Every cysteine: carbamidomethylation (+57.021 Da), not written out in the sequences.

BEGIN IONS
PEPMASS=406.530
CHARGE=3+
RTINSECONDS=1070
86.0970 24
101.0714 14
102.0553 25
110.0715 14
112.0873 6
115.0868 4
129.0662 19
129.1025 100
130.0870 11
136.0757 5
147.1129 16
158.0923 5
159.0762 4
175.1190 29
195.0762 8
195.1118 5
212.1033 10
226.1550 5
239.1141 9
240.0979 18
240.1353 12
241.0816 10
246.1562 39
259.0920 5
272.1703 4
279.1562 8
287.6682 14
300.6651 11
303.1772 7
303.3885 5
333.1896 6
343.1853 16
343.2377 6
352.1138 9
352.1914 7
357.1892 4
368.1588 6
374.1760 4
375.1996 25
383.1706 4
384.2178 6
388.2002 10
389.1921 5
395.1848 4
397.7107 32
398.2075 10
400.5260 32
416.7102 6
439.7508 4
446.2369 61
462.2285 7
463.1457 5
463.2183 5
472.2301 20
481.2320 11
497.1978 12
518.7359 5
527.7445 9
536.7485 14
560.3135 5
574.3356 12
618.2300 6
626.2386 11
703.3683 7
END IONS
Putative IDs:
#1 QQEEEKAEAR (near certain)
Monoisotopic mass: 1216.5684 Da | Intensity explained: 51% | Cleavages seen: 8 of 9 | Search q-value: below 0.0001 | Protein: U3 small nucleolar RNA-interacting protein 2 (RRP9, O43818) | Location: 92-101 | Species: Homo sapiens | Observed mass: 1216.568 Da | Order not shown by the fragments: none
Labelled peaks: {"175.1190": "y1", "246.1562": "y2", "375.1996": "y3", "446.2369": "y4", "574.3356": "y5", "287.6682": "y5^2+", "703.3683": "y6", "352.1914": "y6^2+", "416.7102": "y7^2+", "481.2320": "y8^2+", "158.0923": "y1-NH3", "357.1892": "y3-H2O", "279.1562": "y5-NH3^2+", "343.1853": "y6-H2O^2+", "472.2301": "y8-H2O^2+", "536.7485": "y9-NH3^2+", "239.1141": "b2-H2O", "240.0979": "b2-NH3", "368.1588": "b3-H2O", "497.1978": "b4-H2O", "626.2386": "b5-H2O", "101.0714": "a1", "400.5260": "p-H2O^3+", "241.0816": "EE-H2O internal", "259.0920": "EE internal", "102.0553": "immonium E", "112.0873": "immonium R-NH3"}

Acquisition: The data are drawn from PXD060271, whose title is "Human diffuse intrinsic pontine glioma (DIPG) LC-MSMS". The specimen is from Homo sapiens. Experimental condition: material: cells; extract: anti-Flag immunoprecipitation. Enzymatic digestion was performed using trypsin. Instrument = Q Exactive HF; fragmentation = HCD.